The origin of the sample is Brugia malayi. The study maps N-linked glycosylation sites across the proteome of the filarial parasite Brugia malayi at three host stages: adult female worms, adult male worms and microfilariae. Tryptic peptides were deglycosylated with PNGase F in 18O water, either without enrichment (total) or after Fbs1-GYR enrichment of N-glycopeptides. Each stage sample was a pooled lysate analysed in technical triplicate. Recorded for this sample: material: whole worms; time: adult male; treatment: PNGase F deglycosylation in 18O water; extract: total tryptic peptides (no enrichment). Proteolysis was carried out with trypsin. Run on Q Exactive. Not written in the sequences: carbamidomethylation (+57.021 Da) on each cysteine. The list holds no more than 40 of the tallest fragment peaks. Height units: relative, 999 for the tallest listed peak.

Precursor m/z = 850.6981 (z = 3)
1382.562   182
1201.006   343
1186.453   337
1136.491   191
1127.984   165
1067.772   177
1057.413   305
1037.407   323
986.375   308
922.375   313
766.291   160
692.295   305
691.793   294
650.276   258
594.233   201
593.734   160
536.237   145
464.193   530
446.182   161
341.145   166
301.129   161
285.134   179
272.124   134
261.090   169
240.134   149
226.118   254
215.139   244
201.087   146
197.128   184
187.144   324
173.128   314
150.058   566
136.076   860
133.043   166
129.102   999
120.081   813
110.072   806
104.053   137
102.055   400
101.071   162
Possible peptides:
  YYHFCSQAELTIDGVDDKEEM | secure, 99%
Modified residues: only the fixed ones | Formula: C110H160N26O40S2 | Mass error: -0.1 ppm | Share of listed intensity explained: 82% | Bond coverage: 11 of 20 | Protein's organism: Brugia malayi | Observed mass: 2549.072 Da | Stretches of unproven order: Y1-H3, F4-Q7, T11-I12, G14-V15, K18-E19
Labelled peaks:
- 136.076: Imm-Y
- 120.081: Imm-F
- 110.072: Imm-H
- 150.058: y1
- 464.193: b3
- 102.055: Imm-E
- 1201.006: b20(2+)
- 1186.453: b9
- 187.144: internal-LT-CO
- 1037.407: y9
- 922.375: y8
- 986.375: b7
- 692.295: b11-H2O(2+) 13C
- 1057.413: b8
- 691.793: b11-H2O(2+)
- 650.276: b10(2+)
- 215.139: internal-LT
- 594.233: b9(2+) 13C
- 1136.491: b19(2+)
- 197.128: internal-LT-H2O
- 285.134: internal-HF
- 261.090: y2-H2O
- 133.043: Imm-C(cam)
- 1127.984: b19-NH3(2+)
- 101.071: Imm-Q
- 301.129: internal-YH
- 446.182: b3-H2O
- 593.734: b9(2+)
- 766.291: y6
- 201.087: internal-AE
- 536.237: y4
- 104.053: Imm-M
- 272.124: internal-DGV